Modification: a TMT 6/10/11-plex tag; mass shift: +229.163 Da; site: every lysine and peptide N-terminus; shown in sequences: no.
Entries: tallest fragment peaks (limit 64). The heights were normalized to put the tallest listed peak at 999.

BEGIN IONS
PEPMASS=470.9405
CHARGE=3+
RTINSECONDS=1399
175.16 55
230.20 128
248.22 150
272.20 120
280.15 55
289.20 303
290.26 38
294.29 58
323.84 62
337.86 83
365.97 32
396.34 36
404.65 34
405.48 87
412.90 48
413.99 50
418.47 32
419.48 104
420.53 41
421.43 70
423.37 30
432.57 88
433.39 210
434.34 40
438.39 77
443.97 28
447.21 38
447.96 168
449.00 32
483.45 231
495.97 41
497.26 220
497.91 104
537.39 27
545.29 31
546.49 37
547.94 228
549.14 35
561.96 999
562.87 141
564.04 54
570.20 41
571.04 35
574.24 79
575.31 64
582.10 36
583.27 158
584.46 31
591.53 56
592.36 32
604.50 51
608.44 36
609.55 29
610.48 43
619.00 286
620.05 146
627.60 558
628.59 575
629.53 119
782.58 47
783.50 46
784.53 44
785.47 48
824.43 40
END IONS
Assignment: KSYGVENR
Chance of being right: 99%
Modified residues: only the fixed ones | Error: -2.5 ppm | Share of listed intensity explained: 36% | Bonds covered: 7 of 7 | Source protein: Retinoic acid-induced protein 3 (GPRC5A, Q8NFJ5) | Precursor neutral mass: 1409.800 Da | Order not shown by the fragments: none
Annotated peaks:
175.16  y1
272.20  y2-NH3
289.20  y2
337.86  b2^2
412.90  y7^2
419.48  b3^2
447.96  b4^2
497.26  b5^2
561.96  b6^2
574.24  y5
619.00  b7^2
824.43  y7

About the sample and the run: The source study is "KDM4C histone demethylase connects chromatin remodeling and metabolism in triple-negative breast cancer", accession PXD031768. The sample analysed here came from Homo sapiens. Experimental condition: extract: KDM4C chromatin immunoprecipitation (RIME). Digestion: trypsin. Tandem mass spectra were obtained on LTQ Orbitrap Velos by means of CID fragmentation. Fragments were measured at unit resolution, so match them within 0.5 m/z.